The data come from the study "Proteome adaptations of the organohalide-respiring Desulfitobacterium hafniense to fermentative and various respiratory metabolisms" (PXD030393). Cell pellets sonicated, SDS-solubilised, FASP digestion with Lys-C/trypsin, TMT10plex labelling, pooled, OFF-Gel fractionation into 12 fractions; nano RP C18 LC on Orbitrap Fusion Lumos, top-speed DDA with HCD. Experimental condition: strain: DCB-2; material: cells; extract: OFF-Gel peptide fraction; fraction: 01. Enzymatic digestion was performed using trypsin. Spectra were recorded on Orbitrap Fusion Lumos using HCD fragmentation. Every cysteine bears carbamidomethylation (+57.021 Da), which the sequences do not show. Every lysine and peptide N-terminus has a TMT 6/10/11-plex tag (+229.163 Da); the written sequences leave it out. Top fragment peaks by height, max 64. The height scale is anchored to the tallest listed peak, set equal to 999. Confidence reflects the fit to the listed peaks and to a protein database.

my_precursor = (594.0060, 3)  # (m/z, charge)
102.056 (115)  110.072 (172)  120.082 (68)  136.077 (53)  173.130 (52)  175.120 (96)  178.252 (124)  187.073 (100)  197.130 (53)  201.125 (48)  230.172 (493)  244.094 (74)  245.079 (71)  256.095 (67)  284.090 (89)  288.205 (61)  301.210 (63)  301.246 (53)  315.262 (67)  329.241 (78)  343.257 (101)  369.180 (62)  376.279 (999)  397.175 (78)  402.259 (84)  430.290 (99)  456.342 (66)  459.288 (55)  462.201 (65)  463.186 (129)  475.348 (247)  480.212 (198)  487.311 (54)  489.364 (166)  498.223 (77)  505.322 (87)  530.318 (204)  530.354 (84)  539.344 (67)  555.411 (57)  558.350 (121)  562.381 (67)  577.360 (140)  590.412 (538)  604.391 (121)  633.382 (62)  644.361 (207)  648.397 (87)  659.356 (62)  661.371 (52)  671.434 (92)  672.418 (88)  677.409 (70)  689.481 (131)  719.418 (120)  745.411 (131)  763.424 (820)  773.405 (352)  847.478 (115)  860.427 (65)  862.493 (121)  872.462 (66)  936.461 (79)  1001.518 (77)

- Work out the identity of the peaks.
  376.28 -> y1, 475.35 -> y2, 604.39 -> y3, 719.42 -> y4, 847.48 -> y6, 329.24 -> b1, 430.29 -> b2, 577.36 -> b3, 648.40 -> b4, 763.42 -> b5, 862.49 -> b6, 745.41 -> b5-H2O, 301.25 -> a1, 244.09 -> internal GAD, 102.06 -> imm E, 120.08 -> imm F, 230.17 -> whole tag

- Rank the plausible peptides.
  - VTFADVAGADEVK 99%

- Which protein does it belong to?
  ATP-dependent zinc metalloprotease FtsH (ftsH, B8FZD0), residues 154 to 166.

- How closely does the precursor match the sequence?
  The theoretical value, m/z 594.0013, yields a relative error of +7.9 ppm.

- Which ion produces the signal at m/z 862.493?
  mz=862.493; ion=b6; description=the first 6 residues (VTFADV), charge 1+

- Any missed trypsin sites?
  It has none.